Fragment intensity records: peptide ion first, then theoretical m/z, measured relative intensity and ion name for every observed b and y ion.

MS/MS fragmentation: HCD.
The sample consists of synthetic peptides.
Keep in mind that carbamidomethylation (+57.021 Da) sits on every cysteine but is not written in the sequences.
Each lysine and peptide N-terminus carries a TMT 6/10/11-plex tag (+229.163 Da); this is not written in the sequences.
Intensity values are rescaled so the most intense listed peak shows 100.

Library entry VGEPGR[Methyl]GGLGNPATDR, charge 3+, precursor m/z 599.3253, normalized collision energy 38
1. 175.119=93% (y1+)
2. 280.145=6% (y5++)
3. 290.146=4% (y2+)
4. 329.239=15% (b1+)
5. 386.260=7% (b2+)
6. 391.194=5% (y3+)
7. 420.250=10% (b6++)
8. 448.761=2% (b7++)
9. 462.231=2% (y4+)
10. 477.272=2% (b8++)
11. 515.303=82% (b3+)
12. 533.814=3% (b9++)
13. 559.283=31% (y5+)
14. 562.325=12% (b10++)
15. 612.355=2% (b4+)
16. 619.346=96% (b11++)
17. 641.337=100% (y13++)
18. 667.873=6% (b12++)
19. 669.377=13% (b5+)
20. 673.326=5% (y6+)
21. 703.391=18% (b13++)
22. 705.858=3% (y14++)
23. 730.348=19% (y7+)
24. 734.369=27% (y15++)
25. 753.915=7% (b14++)
26. 811.428=59% (b15++)
27. 843.432=3% (y8+)
28. 900.453=7% (y9+)
29. 957.475=25% (y10+)
30. 1467.730=2% (y15+)

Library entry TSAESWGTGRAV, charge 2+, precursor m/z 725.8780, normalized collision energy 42
1. 118.086=9% (y1+)
2. 189.123=19% (y2+)
3. 331.218=55% (b1+)
4. 345.224=10% (y3+)
5. 402.246=16% (y4+)
6. 418.250=46% (b2+)
7. 489.287=43% (b3+)
8. 503.294=7% (y5+)
9. 560.315=24% (y6+)
10. 618.330=100% (b4+)
11. 631.820=23% (b10++)
12. 667.339=7% (b11++)
13. 705.362=94% (b5+)
14. 746.394=16% (y7+)
15. 833.426=52% (y8+)
16. 891.441=17% (b6+)
17. 948.462=22% (b7+)
18. 962.469=12% (y9+)
19. 1033.506=13% (y10+)
20. 1049.510=6% (b8+)
21. 1106.532=7% (b9+)
22. 1120.538=28% (y11+)

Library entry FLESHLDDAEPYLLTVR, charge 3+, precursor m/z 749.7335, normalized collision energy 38
1. 175.119=20% (y1+)
2. 274.187=4% (y2+)
3. 301.205=2% (y5++)
4. 375.235=7% (y3+)
5. 377.239=13% (b1+)
6. 422.232=60% (b5++)
7. 431.263=4% (y7++)
8. 478.774=11% (b6++)
9. 488.319=13% (y4+)
10. 490.323=15% (b2+)
11. 536.287=45% (b7++)
12. 593.801=93% (b8++)
13. 601.403=16% (y5+)
14. 619.365=55% (b3+)
15. 629.319=26% (b9++)
16. 693.841=16% (b10++)
17. 706.397=98% (b4+)
18. 742.367=5% (b11++)
19. 764.466=14% (y6+)
20. 771.402=2% (y13++)
21. 823.899=1% (b12++)
22. 843.456=18% (b5+)
23. 861.519=100% (y7+)
24. 956.540=2% (b6+)
25. 990.562=16% (y8+)
26. 1061.599=20% (y9+)
27. 1071.567=2% (b7+)
28. 1176.626=14% (y10+)
29. 1186.594=3% (b8+)
30. 1291.653=22% (y11+)
31. 1386.674=3% (b10+)
32. 1404.737=6% (y12+)

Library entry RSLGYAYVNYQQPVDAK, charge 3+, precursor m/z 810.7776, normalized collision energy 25
1. 376.276=7% (y1+)
2. 379.734=25% (y5++)
3. 439.258=2% (b6++)
4. 443.763=4% (y6++)
5. 447.313=18% (y2+)
6. 507.793=1% (y7++)
7. 520.790=5% (b7++)
8. 562.340=19% (y3+)
9. 570.324=9% (b8++)
10. 589.324=2% (y8++)
11. 627.346=15% (b9++)
12. 661.408=7% (y4+)
13. 695.880=2% (y10++)
14. 708.877=15% (b10++)
15. 758.461=100% (y5+)
16. 772.907=37% (b11++)
17. 777.412=1% (y11++)
18. 836.936=94% (b12++)
19. 877.509=3% (b6+)
20. 885.462=2% (b13++)
21. 886.520=15% (y6+)
22. 934.996=6% (b14++)
23. 992.510=9% (b15++)
24. 1014.578=6% (y7+)
25. 1028.028=1% (b16++)
26. 1040.573=4% (b7+)
27. 1139.641=7% (b8+)
28. 1177.641=4% (y8+)
29. 1253.684=7% (b9+)
30. 1291.684=3% (y9+)
31. 1416.747=3% (b10+)
32. 1544.806=4% (b11+)
33. 1672.865=6% (b12+)

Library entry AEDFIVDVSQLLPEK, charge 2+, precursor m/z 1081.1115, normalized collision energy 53
1. 301.207=17% (b1+)
2. 376.276=9% (y1+)
3. 430.250=17% (b2+)
4. 505.318=2% (y2+)
5. 545.277=100% (b3+)
6. 602.371=5% (y3+)
7. 692.345=28% (b4+)
8. 805.429=9% (b5+)
9. 904.498=2% (b6+)
10. 1019.525=7% (b7+)